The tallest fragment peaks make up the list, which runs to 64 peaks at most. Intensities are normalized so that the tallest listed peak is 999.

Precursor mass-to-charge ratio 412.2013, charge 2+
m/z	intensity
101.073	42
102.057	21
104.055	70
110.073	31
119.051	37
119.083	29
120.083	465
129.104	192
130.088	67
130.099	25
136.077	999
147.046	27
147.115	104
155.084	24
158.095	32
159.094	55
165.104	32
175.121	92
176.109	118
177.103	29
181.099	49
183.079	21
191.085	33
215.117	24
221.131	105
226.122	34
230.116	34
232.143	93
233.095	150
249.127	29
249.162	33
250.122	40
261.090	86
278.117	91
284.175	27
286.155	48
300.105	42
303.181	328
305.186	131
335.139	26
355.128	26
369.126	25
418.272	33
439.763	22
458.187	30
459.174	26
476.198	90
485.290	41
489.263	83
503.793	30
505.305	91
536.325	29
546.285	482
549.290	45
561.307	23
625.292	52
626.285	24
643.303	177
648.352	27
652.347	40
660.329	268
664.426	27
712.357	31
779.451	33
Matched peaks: 136.077 [immonium Y], 158.095 [y1-NH3], 159.094 [immonium W], 175.121 [y1], 215.117 [y2-NH3], 232.143 [y2], 250.122 [a2], 261.090 [b2-NH3], 278.117 [b2], 286.155 [y3-NH3], 303.181 [y3], 335.139 [b3], 489.263 [y4], 546.285 [y5], 643.303 [y6-NH3], 660.329 [y6]
Hits:
1. YNGWAGR	confident
PTMs: none
Share of listed intensity explained: 52%
Backbone bonds with an ion: 6 of 6
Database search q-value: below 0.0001
Order not fixed by the main ion series: none

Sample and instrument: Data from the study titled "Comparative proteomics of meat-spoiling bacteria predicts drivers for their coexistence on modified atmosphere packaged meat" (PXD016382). Sample details: material: bacterial cells; medium: meat simulation medium; time: exponential growth phase. Protease used: trypsin. Mass spectrometer: Q Exactive HF-X. Fragmentation method: HCD.